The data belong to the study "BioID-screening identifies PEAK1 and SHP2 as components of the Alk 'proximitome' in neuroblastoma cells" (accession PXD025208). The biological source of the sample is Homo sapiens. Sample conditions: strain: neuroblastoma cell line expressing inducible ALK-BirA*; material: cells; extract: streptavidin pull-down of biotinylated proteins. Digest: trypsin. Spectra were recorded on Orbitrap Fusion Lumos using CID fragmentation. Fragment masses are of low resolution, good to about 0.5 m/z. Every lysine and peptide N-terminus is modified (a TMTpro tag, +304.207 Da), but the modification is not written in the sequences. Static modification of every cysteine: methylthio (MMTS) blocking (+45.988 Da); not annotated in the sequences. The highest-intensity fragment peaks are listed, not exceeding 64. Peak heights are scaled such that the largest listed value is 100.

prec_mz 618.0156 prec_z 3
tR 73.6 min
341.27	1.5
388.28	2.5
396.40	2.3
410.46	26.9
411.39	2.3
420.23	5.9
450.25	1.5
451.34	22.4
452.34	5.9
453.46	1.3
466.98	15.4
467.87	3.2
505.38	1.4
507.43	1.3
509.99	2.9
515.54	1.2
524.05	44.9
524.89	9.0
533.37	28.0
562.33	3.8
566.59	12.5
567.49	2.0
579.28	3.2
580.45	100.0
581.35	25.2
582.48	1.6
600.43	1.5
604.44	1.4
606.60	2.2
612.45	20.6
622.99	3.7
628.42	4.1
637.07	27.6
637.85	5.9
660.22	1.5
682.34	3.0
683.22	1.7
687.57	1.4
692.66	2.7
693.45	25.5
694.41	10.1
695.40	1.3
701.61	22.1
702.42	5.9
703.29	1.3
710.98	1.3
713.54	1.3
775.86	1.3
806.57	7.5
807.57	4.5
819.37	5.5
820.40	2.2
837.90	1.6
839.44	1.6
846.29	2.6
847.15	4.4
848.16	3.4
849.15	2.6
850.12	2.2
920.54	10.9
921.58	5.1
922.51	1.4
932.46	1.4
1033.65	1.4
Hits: {"VCEHLNLLEK": "99%"}
Mods: only the fixed ones | Elemental formula: C69[13C]14H140N16[15N]4O22S2 | Precursor error: +0.3 ppm | Explained intensity: 65% | Observed mass: 1851.025 Da
Annotated peaks: y1 at 451.34; y3 at 693.45; y4 at 806.57; y5 at 920.54; y6 at 1033.65; b3 at 682.34; b4 at 819.37; b4++ at 410.46; b5 at 932.46; b5++ at 466.98; b6++ at 524.05; b8++ at 637.07; b9++ at 701.61; y2-H2O at 562.33; y2 or b7++ at 580.45; y1 isotope at 452.34; b3 isotope at 683.22; y3 isotope at 694.41; y4 isotope at 807.57; b4 isotope at 820.40; y5 isotope at 921.58